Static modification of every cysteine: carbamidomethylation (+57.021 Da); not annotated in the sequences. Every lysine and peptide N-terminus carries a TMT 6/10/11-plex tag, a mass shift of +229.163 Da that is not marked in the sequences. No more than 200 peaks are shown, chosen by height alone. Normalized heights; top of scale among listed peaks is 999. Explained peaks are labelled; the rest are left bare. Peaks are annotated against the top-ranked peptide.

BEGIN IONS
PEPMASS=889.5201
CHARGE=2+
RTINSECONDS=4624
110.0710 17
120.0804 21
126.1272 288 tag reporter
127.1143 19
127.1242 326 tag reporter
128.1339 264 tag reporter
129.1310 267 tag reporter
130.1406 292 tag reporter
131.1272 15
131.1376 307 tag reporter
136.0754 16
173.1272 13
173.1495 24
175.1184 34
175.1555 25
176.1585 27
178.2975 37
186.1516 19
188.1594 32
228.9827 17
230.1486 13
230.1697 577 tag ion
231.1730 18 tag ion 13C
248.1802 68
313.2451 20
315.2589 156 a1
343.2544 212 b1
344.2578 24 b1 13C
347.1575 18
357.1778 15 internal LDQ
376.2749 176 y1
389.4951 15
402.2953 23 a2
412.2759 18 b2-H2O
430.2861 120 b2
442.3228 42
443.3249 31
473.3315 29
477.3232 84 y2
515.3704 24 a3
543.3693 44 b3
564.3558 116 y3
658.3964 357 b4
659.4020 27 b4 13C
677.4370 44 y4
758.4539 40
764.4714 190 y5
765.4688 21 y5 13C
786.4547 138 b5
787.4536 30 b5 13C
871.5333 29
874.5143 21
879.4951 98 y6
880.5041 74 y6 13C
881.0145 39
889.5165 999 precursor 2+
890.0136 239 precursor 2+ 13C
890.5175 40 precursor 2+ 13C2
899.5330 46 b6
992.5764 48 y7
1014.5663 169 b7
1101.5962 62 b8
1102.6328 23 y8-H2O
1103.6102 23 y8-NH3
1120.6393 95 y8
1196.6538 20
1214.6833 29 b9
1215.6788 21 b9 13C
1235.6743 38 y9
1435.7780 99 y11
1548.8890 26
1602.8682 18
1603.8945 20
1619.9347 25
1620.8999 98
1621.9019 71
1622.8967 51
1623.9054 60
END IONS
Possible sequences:
#1 ISLDQIDSLSTK (99%)
Elemental formula: C72[13C]8H138N16[15N]2O26
Explained intensity: 85%
Bonds covered: 11 of 11
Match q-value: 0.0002
Source protein: DNA primase large subunit (Prim2, P33610)
Observed mass: 1777.026 Da
Residues the ladder does not order: none

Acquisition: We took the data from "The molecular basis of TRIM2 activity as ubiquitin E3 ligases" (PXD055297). Organisms in this study: Homo sapiens and Mus musculus. The sample: method: TMT isobaric labelling, high pH reversed-phase fractionation, nanoLC-MS/MS DDA; fraction: fraction 3. Protease used: trypsin. Fragmentation by HCD.